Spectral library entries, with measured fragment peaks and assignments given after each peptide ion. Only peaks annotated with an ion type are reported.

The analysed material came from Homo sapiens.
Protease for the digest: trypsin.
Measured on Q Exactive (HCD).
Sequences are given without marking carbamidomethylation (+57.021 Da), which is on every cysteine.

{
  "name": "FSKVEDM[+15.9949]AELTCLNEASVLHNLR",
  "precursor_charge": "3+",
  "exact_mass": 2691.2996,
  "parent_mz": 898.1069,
  "data": [[909.524, 100, "y8"], [838.487, 95, "y7"], [1152.610, 77, "y10"], [652.388, 68, "y5"], [539.304, 62, "y4"], [1038.570, 48, "y9"], [751.456, 33, "y6"], [402.245, 30, "y3"], [175.119, 30, "y1"], [1053.453, 27, "b9"], [462.270, 27, "b4"], [1265.692, 26, "y11"], [120.081, 26, "immonium F"], [1426.724, 25, "y12 M+1"], [1166.547, 25, "b10"], [262.085, 24, "int(TC)"], [591.316, 23, "b5"], [133.043, 23, "immonium C(cam)"], [216.134, 21, "int(SK)"], [1425.729, 21, "y12"], [1527.778, 20, "y13 M+1"], [110.071, 19, "immonium H"], [706.337, 16, "b6"], [363.202, 16, "b3"], [444.261, 15, "b4-H2O"], [288.202, 13, "y2"], [1526.779, 13, "y13"], [1135.587, 12, "y10-NH3"], [244.092, 11, "int(NE)"], [419.747, 11, "y7 2+"]]
}
Estimated probability: 99%

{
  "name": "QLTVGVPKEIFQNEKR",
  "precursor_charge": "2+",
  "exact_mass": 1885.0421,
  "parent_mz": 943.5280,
  "data": [[1288.698, 100, "y10"], [935.018, 43, "precursor-NH3 2+"], [1444.788, 20, "y12"], [644.853, 17, "y10 2+"], [580.344, 11, "b6-H2O"], [482.259, 10, "b5-NH3"], [242.150, 10, "b2"], [481.276, 10, "b5-H2O"], [175.119, 9, "y1"], [214.155, 8, "a2"], [822.956, 7, "y14 2+"], [499.287, 7, "b5"], [325.187, 7, "b3-H2O"], [1644.902, 7, "y14"], [343.197, 7, "b3"], [303.214, 6, "y2"], [1063.552, 6, "y8"], [821.425, 6, "y6"], [1387.766, 5, "y11"], [1543.857, 5, "y13"], [424.255, 5, "b4-H2O"], [598.355, 5, "b6"], [1271.676, 5, "y10-NH3"], [772.432, 4, "y13 2+"], [425.237, 4, "b4-NH3"], [197.128, 4, "int(VP)"], [722.897, 4, "y12 2+"], [326.171, 3, "b3-NH3"], [570.360, 3, "a6"], [258.145, 3, "int(KE)"], [1191.645, 3, "y9"], [226.155, 3, "int(PK)"], [101.071, 2, "a1"], [357.213, 2, "int(TVGV)"], [674.356, 2, "y5"]]
}
Estimated probability: 99%